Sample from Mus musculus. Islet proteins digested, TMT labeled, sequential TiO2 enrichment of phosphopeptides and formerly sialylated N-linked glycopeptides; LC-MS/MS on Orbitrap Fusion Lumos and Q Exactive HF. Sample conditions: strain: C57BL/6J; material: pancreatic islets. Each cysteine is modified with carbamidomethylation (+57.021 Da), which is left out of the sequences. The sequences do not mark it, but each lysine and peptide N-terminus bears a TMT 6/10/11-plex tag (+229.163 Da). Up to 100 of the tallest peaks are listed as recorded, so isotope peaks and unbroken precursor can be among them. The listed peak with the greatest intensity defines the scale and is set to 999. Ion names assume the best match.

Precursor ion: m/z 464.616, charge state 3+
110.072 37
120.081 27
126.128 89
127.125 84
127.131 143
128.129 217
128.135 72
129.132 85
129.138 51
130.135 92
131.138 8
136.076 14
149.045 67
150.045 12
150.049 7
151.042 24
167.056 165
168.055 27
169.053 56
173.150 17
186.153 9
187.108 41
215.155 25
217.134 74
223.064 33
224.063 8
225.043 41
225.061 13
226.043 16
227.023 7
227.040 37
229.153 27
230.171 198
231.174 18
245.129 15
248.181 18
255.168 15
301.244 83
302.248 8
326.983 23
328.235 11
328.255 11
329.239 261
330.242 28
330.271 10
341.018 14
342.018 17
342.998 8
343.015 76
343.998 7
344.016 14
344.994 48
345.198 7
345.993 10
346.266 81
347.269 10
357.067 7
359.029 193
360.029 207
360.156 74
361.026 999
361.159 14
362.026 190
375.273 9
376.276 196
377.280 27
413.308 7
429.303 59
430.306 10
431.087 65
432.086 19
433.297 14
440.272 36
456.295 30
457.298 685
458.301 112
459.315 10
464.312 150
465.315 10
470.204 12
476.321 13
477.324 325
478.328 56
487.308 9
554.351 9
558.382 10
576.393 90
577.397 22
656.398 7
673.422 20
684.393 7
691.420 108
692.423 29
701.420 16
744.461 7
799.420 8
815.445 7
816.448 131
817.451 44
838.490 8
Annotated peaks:
mz,ion
376.28,y1
477.32,y2
576.39,y3
691.42,y4
838.49,y5
329.24,b1
457.30,b2
554.35,b3
701.42,b4
816.45,b5
459.32,y2-H2O
558.38,y3-H2O
440.27,b2-NH3
684.39,b4-NH3
799.42,b5-NH3
301.24,a1
429.30,a2
673.42,a4
217.13,internal PF-CO
245.13,internal PF
360.16,internal PFN(deam)
120.08,immonium F
230.17,cleaved tag
126.13,reporter
127.13,reporter
127.13,reporter
128.13,reporter
128.14,reporter
129.13,reporter
129.14,reporter
130.14,reporter
131.14,reporter
231.17,cleaved tag M+1
302.25,a1 M+1
330.24,b1 M+1
361.16,internal PFN(deam) M+1
377.28,y1 M+1
430.31,a2 M+1
458.30,b2 M+1
478.33,y2 M+1
577.40,y3 M+1
692.42,y4 M+1
817.45,b5 M+1
Proposed peptide: VQPFN(deam)VTK 99%
Mods: deamidation on N5
Calculated mass: 1390.8226 Da
Intensity explained: 55%
Backbone bonds with an ion: 7 of 7
Protein match: Lysosome-associated membrane glycoprotein 2 (Lamp2, P17047)
Taxon: Mus musculus
Precursor neutral mass: 1390.826 Da
Residues the ladder does not order: none